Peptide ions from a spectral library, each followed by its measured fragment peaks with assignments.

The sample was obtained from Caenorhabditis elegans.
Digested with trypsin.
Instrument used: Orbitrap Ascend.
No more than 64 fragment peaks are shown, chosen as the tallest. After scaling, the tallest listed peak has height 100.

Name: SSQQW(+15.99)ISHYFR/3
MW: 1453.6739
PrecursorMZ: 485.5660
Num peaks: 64
101.07 16 imm. Q
102.05 5
110.07 7 imm. H
129.07 13
129.10 5
136.08 7 imm. Y
143.48 4
146.09 4
147.08 17 a2+
147.11 4
157.06 5 b2-H2O+
175.07 12 b2+
175.09 5
175.12 13 y1+
199.07 3
199.18 3
216.10 7 int SQ
225.10 3 int SH
239.11 6
240.10 9
257.12 10 int QQ
270.16 24
285.12 8 b3-H2O+
298.16 7
303.13 3 b3+
311.66 6 y4++
320.16 6
322.19 7 y2+
355.17 10 y5++
377.19 3
386.20 3
411.72 8 y6++
421.54 7
431.19 5 b4+
442.17 6
444.26 3
451.21 3
470.28 4
474.27 3
479.56 7 prec-H2O+++
495.24 3
503.75 100 y7-H2O++
512.75 4 y7++
554.33 3
559.27 4
567.78 23 y8-H2O++
568.28 29 y8-NH3++
571.38 18
576.78 5 y8++
622.31 14 y4+
623.30 8
623.79 4
631.81 14 y9-H2O++
632.30 27 y9-NH3++
640.82 5 y9++
641.31 5
675.82 3 y10-NH3++
684.32 5 y10++
709.34 52 y5+
743.46 6
771.39 3
822.43 14 y6+
1006.48 3 y7-H2O+
1024.50 8 y7+
Probability correct: 90%